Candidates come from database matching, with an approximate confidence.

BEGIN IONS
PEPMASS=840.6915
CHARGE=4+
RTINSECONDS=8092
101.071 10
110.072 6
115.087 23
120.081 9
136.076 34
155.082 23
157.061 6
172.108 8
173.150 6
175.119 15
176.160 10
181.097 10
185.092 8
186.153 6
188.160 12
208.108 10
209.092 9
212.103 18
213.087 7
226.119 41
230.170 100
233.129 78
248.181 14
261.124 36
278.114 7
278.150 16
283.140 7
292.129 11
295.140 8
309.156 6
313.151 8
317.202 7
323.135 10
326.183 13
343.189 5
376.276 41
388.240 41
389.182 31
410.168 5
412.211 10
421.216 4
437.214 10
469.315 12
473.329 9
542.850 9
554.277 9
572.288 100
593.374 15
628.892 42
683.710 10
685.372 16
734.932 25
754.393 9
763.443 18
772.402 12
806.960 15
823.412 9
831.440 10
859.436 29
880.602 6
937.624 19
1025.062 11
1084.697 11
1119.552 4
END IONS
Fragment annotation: {"376.276": "y1 +K[TMT6plex]", "880.602": "y3 +FK[TMT6plex]", "937.624": "y4 +G", "469.315": "y4(2+)", "1084.697": "y5 +F", "542.850": "y5(2+)", "593.374": "y6(2+) +T", "628.892": "y7(2+) +A", "734.932": "y9(2+) +PD", "763.443": "y10(2+) +G", "806.960": "y11(2+) +S", "1025.062": "y16(2+)", "683.710": "y16(3+)", "572.288": "b4-CH4SO", "685.372": "b5-CH4SO", "772.402": "b6-CH4SO", "859.436": "b7-CH4SO", "1119.552": "b9-CH4SO", "212.103": "internal-PGG", "283.140": "internal-QPG", "295.140": "internal-PQS-H2O", "309.156": "internal-PGGP", "313.151": "internal-PQS", "389.182": "internal-PYQ", "437.214": "internal-PGGPQ", "101.071": "immonium Q", "120.081": "immonium F", "136.076": "immonium Y", "230.170": "cleaved tag"}
Putative peptide: [TMT6plex]-GM[Oxidation]SDISSPYQPGGPQSGPDATFGFK[TMT6plex]K[TMT6plex] - probable
Elemental formula: C141[13C]12H234N33[15N]3O46S
Matched intensity: 56%
Cleavages seen: 10 of 25
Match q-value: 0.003
Neutral mass: 3358.737 Da
Peptide ends: one end was not made by the enzyme

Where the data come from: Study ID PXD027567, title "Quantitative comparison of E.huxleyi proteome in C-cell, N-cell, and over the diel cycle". Species of origin: Emiliania huxleyi. The digestion used trypsin. Instrument = Q Exactive HF; fragmentation = HCD.